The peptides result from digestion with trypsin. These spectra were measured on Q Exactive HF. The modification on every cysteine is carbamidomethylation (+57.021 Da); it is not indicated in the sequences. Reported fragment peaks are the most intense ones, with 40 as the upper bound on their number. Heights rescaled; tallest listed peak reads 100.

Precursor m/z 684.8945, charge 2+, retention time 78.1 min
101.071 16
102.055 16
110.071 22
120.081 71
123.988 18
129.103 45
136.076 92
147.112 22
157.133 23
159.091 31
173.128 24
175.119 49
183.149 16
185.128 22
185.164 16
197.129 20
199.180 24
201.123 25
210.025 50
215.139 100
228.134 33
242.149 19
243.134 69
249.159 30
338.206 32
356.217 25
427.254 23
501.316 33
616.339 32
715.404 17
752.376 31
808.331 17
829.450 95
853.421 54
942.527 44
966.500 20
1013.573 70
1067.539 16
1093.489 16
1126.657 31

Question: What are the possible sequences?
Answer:
- EIIAINVDVLNR	0.99

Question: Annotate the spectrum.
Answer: 175.119 y1 | 501.316 y4 | 616.339 y5 | 715.404 y6 | 829.450 y7 | 942.527 y8 | 1013.573 y9 | 1126.657 y10 | 243.134 b2 | 356.217 b3 | 427.254 b4 | 338.206 b3-H2O | 102.055 a1 | 215.139 a2 | 157.133 internal IA-CO | 185.128 internal IA | 228.134 internal IN

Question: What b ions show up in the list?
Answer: b2, b3 and b4.

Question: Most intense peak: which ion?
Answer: m/z 215.139 = a2; the first 2 residues (EI), charge 1+, minus CO.